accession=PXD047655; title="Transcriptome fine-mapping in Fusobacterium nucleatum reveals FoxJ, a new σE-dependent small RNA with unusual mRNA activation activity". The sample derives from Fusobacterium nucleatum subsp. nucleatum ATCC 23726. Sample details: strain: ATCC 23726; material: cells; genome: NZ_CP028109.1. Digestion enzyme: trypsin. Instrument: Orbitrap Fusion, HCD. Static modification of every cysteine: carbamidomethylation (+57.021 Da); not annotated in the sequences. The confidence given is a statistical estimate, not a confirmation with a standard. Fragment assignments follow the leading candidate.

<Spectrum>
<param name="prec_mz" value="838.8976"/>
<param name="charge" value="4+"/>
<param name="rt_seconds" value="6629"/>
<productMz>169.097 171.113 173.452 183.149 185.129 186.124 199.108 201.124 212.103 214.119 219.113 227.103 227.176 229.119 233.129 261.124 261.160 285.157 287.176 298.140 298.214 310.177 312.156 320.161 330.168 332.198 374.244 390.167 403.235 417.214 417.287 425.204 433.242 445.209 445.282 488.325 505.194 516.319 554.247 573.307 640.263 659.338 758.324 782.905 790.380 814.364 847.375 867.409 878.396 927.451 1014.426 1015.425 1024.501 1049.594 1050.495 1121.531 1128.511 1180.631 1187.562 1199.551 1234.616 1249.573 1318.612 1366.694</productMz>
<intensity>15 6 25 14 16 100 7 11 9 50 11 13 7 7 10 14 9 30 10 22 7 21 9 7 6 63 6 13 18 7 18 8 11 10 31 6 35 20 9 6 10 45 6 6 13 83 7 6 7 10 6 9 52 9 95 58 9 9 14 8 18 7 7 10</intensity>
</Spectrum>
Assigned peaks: 310.177 [y2]; 425.204 [y3]; 554.247 [y4]; 814.364 [y6]; 927.451 [y7]; 1024.501 [y8]; 1187.562 [y9]; 1318.612 [y10]; 214.119 [b2]; 285.157 [b3]; 186.124 [a2]; 298.140 [PEA internal]; 320.161 [TAF internal]; 390.167 [PYE internal]; 445.209 [PEAF internal]; 505.194 [PYED internal]
Best candidate: NVAVFDTAFHQTMKPEAFMYPLPYEDYK - good, 90%
Calculated mass: 3351.5621 Da
Mass error: -0.2 ppm
Intensity explained: 39%
Cleavages seen: 10 of 27
Source protein: Acetate kinase (ackA, Q8RED7)
Residues: 144-171
Species: Fusobacterium nucleatum
Neutral mass: 3351.561 Da
Order not shown by the fragments: N1-V2, V4-F18, P23-Y24, Y27-K28